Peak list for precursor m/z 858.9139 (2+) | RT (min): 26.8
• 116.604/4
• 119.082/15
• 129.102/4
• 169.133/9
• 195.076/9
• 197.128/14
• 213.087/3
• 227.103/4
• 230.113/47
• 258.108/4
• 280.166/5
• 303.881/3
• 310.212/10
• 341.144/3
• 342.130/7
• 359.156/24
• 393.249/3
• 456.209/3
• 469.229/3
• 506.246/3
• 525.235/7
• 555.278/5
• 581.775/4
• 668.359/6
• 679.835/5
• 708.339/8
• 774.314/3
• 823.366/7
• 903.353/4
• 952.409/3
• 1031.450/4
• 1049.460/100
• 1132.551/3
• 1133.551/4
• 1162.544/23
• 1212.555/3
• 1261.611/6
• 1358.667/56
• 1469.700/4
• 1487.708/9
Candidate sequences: {"TQEPVLPEDTTTEEK": "99%"}
PTMs: none
Chemical formula: C72H117N17O31
Calculated mass: 1715.8101 Da
Explained intensity: 87%
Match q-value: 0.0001
Peaks accounted for:
129.102 y1-H2O
169.133 internal-PV-CO
197.128 internal-PV
213.087 b2-NH3
227.103 internal-EP
230.113 b2
258.108 internal-QE
310.212 internal-PVL
341.144 b3-H2O
342.130 b3-NH3
359.156 b3
456.209 b4
506.246 y4
525.235 y9^2
555.278 b5
581.775 y10^2
668.359 b6
679.835 y12^2
708.339 y6
823.366 y7
952.409 y8
1031.450 y9-H2O
1049.460 y9
1162.544 y10
1261.611 y11
1358.667 y12
1469.700 y13-H2O
1487.708 y13

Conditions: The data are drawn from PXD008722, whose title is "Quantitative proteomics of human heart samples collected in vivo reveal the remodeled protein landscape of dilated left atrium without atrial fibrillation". Organism: Homo sapiens. Sample conditions: material: right atrium biopsy; clinical group: mitral valve regurgitation; fraction: 5. Peptides were generated by digestion with trypsin. Note that the data were acquired on Q Exactive with HCD fragmentation.